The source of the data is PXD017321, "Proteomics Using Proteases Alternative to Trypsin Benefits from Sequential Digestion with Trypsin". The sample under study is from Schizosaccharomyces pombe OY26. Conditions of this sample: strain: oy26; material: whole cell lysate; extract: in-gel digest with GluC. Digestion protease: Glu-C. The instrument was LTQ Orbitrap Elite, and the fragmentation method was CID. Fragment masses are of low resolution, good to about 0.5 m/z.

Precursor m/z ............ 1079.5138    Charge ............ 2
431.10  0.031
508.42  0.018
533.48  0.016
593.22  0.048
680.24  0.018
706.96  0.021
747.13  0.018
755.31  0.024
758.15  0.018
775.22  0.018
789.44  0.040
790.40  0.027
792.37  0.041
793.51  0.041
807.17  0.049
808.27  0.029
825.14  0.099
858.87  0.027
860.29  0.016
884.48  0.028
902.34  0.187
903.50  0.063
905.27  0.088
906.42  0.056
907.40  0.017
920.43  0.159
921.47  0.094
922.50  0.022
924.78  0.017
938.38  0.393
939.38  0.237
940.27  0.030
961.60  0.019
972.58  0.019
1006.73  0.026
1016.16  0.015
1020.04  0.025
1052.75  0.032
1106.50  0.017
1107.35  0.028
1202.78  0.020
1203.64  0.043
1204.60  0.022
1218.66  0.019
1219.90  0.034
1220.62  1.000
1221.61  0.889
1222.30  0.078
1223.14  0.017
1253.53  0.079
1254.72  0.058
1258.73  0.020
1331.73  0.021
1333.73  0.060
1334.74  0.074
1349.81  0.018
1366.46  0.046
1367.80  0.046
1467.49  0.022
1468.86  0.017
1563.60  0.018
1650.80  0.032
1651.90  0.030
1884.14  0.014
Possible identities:
1. SEQYSTEIPAFLTSNTLQE (90%)
Elemental formula: C94H144N22O36 | Monoisotopic mass: 2157.0114 Da | Error: +0.8 ppm | Bond coverage: 4 of 18 | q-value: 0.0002 | Precursor neutral mass: 2157.013 Da | Order taken from the database: S1-E7, P9-F11, T13-E19
Peak annotations: 792.37 is y7+; 807.17 is b7-H2O+; 825.14 is b7+; 905.27 is y8+; 906.42 is y8+ isotope; 920.43 is b8-H2O+; 921.47 is b8-H2O+ isotope; 938.38 is b8+; 939.38 is b8+ isotope; 1203.64 is y11-NH3+; 1204.60 is y11-NH3+ isotope; 1220.62 is y11+; 1221.61 is y11+ isotope; 1253.53 is b11+; 1254.72 is b11+ isotope; 1333.73 is y12+